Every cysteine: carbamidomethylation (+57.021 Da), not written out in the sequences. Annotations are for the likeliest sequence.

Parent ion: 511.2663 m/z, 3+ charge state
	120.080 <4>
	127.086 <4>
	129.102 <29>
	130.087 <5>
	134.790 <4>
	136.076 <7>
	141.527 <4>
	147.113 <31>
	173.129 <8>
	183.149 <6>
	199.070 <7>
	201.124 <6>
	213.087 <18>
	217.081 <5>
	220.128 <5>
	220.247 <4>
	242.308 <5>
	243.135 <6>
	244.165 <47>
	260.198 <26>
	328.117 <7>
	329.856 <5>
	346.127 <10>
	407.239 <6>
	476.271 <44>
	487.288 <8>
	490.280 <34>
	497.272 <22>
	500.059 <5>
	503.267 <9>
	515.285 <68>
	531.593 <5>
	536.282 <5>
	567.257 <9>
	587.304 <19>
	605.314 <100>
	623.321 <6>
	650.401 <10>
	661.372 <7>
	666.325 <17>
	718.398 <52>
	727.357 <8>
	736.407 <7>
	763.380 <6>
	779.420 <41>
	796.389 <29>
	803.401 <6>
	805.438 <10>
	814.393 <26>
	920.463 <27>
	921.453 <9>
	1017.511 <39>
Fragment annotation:
| m/z | ion |
|---|---|
| 147.113 | y1 |
| 260.198 | y2 |
| 476.271 | y4 |
| 605.314 | y5 |
| 718.398 | y6 |
| 805.438 | y7 |
| 920.463 | y8 |
| 1017.511 | y9 |
| 515.285 | b5 |
| 727.357 | b7 |
| 814.393 | b8 |
| 129.102 | y1-18 |
| 130.087 | y1-17 |
| 587.304 | y5-18 |
| 497.272 | b5-18 |
| 796.389 | b8-18 |
| 487.288 | a5 |
| 173.129 | SI-28 internal |
| 199.070 | SE-18 internal |
| 201.124 | SI internal |
| 213.087 | PN[+0.9840] internal |
| 217.081 | SE internal |
| 243.135 | IE internal |
| 346.127 | ESE internal |
What it could be:
#1 KLGSEPN[+0.9840]SIESEIK (confidence 0.98)
Modified residues: deamidation on N7
Calculated monoisotopic mass: 1530.7777 Da
Cleavages seen: 8 of 13
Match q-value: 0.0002
Protein: Nuclear autoantigenic sperm protein (LOC113494711, A0A7E5VL75)
Location: 294-307
Protein's organism: Trichoplusia ni
Neutral mass: 1530.777 Da
Order taken from the database: K1-E5, S11-E12

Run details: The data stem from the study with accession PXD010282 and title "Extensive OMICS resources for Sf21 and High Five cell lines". Species listed for the study: Spodoptera frugiperda and Trichoplusia ni. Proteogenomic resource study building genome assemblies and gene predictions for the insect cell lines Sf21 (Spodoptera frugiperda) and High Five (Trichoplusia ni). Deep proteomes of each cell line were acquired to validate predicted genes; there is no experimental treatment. Cleaved with trypsin. Fragments with a clear isotope pattern were recalculated as singly charged ions.